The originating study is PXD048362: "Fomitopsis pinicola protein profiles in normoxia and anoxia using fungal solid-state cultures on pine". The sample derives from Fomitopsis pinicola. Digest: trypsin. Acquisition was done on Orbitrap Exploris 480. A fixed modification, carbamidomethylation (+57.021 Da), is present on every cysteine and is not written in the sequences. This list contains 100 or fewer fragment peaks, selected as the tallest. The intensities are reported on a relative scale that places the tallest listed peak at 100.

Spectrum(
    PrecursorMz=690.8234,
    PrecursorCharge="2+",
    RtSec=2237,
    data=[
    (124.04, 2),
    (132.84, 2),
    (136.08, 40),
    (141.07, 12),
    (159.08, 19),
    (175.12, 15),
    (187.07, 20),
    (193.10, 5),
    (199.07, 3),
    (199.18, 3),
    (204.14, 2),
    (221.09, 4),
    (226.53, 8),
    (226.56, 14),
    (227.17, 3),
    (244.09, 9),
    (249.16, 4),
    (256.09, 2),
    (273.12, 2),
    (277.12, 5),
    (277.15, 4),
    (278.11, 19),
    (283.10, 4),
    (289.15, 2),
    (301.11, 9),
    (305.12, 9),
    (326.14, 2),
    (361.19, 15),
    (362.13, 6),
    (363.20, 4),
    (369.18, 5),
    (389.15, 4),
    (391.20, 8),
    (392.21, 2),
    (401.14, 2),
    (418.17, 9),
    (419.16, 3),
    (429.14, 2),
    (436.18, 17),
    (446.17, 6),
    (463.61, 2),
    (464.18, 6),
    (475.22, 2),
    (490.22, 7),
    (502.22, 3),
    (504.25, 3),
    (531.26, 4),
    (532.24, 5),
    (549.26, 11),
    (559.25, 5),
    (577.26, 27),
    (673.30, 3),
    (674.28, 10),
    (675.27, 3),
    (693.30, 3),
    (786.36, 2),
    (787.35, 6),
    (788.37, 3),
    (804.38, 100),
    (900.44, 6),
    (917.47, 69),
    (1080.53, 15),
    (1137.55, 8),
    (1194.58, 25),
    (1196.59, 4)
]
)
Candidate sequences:
1. GEGGYLLNSEGER (confidence 99%)
Intensity explained: 77%
Backbone bonds with an ion: 9 of 12
Annotation: 136.08 -> imm Y; 159.08 -> a2; 175.12 -> y1; 187.07 -> b2; 199.18 -> internal LL-CO; 227.17 -> internal LL; 244.09 -> b3; 249.16 -> internal YL-CO; 277.15 -> internal YL; 278.11 -> internal GGY; 283.10 -> b4-H2O; 301.11 -> b4; 361.19 -> y3; 391.20 -> internal GGYL; 436.18 -> a5; 446.17 -> b5-H2O; 464.18 -> b5; 490.22 -> y4; 549.26 -> a6; 559.25 -> b6-H2O; 577.26 -> b6; 674.28 -> y6-NH3; 787.35 -> b8-NH3; 804.38 -> b8; 900.44 -> y8-NH3; 917.47 -> y8; 1080.53 -> y9; 1137.55 -> y10; 1194.58 -> y11